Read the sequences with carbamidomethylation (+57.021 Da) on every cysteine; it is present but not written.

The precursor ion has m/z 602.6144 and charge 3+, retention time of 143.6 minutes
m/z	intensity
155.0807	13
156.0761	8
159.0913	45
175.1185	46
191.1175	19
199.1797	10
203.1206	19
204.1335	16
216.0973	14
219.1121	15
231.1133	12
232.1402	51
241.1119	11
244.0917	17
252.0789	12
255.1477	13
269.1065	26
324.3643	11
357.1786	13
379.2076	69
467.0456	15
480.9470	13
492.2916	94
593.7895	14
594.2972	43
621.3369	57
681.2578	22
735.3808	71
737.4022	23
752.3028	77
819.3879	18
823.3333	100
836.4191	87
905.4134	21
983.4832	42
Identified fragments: 175.1185 is y1, 232.1402 is y2, 379.2076 is y3, 492.2916 is y4, 621.3369 is y5, 735.3808 is y6, 836.4191 is y7, 983.4832 is y8, 269.1065 is b2, 681.2578 is b6, 752.3028 is b7, 823.3333 is b8, 819.3879 is y7-NH3, 241.1119 is a2, 155.0807 is internal GP, 191.1175 is internal AF-CO, 216.0973 is internal TN, 219.1121 is internal AF, 244.0917 is internal NE, 357.1786 is internal NEL
Leading candidate: MHGPEEAAFTNELFGR
Match confidence: very high, 99%
Calculated monoisotopic mass: 1804.8203 Da; Precursor error: +0.6 ppm; Share of listed intensity explained: 76%; Measured neutral mass: 1804.821 Da; Order taken from the database: M1-H2, G3-E6

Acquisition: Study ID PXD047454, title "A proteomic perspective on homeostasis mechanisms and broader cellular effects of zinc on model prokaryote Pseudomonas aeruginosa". Origin (species): Pseudomonas aeruginosa PAO1. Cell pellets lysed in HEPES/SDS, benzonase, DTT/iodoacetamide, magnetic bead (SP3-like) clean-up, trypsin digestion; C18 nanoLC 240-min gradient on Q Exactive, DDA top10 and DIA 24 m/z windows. The sample: material: cells; medium: M9 minimal medium; time: 16 h (mid-log phase). For digestion, trypsin was used. Instrument = Q Exactive.